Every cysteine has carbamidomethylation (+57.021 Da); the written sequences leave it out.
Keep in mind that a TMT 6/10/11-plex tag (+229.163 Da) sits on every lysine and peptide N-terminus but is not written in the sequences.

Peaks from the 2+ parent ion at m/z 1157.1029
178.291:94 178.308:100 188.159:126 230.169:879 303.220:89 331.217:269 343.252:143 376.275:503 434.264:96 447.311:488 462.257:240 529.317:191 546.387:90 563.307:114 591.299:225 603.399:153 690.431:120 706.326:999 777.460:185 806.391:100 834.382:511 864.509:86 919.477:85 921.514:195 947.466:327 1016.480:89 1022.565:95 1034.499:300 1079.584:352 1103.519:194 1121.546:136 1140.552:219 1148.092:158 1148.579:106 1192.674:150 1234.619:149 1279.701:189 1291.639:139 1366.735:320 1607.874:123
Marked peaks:
376.275: y1+
447.311: y2+
546.387: y3+
603.399: y4+
690.431: y5+
777.460: y6+
921.514: y8+
1022.565: y9+
1079.584: y10+
1192.674: y11+
1279.701: y12+
1366.735: y13+
1607.874: y15+
331.217: b1+
462.257: b2+
591.299: b3+
706.326: b4+
834.382: b5+
947.466: b6+
1034.499: b7+
1234.619: b9+
1291.639: b10+
1016.480: b7-H2O+
1103.519: b8-H2O+
303.220: a1+
434.264: a2+
563.307: a3+
806.391: a5+
919.477: a6+
1148.092: parent-H2O++
1148.579: parent-NH3++
230.169: whole tag
Best candidate: TMEDQLSSLGTGSSSGVAK
Confidence: 99%
Molecular formula: C90[13C]8H167N23[15N]2O36S
Calculated mass: 2312.1935 Da
Precursor mass error: -1.0 ppm
Share of listed intensity explained: 88%
Source protein: E2F-associated phosphoprotein (Eapp, Q5BU09)
Position in protein: 75-93

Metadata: The study's record names Homo sapiens and Mus musculus. Sample details: method: TMT isobaric labelling, high pH reversed-phase fractionation, nanoLC-MS/MS DDA; fraction: fraction 11. The protease here was trypsin. Fragmented using HCD.